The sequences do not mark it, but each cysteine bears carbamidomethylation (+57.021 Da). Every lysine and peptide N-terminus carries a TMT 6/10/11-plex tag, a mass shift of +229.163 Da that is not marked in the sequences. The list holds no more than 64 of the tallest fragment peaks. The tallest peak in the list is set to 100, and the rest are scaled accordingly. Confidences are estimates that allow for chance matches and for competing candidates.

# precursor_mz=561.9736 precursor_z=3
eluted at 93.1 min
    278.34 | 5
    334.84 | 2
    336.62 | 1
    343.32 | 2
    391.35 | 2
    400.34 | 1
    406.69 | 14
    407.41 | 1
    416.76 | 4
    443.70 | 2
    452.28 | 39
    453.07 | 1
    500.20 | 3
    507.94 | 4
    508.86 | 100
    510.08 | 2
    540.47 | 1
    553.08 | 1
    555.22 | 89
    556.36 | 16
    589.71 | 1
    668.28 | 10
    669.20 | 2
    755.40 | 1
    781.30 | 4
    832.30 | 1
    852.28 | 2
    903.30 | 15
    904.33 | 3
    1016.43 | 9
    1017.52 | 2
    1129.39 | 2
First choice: GLSNACALLPDPAR
Estimated probability: 90%
Chemical formula: C69[13C]4H123N20[15N]O22S
Calculated mass: 1682.8977 Da
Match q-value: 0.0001
Species: Mus musculus
Precursor neutral mass: 1682.899 Da
Residues whose order the peaks leave open: G1-C6, P10-R14
Peak identities: y5++ at 278.34; y6++ at 334.84; b6++ at 416.76; b7++ at 452.28; b8++ at 508.86; y5 at 555.22; y5 M+1 at 556.36; y6 at 668.28; y6 M+1 at 669.20; y7 at 781.30; b6 at 832.30; b7 at 903.30; b7 M+1 at 904.33; b8 at 1016.43; b8 M+1 at 1017.52

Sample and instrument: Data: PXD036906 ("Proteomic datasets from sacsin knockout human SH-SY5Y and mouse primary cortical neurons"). The sample originates from Mus musculus. The peptides come from proteins digested with trypsin. The fragmentation method was CID. Fragment masses are of low resolution, good to about 0.5 m/z.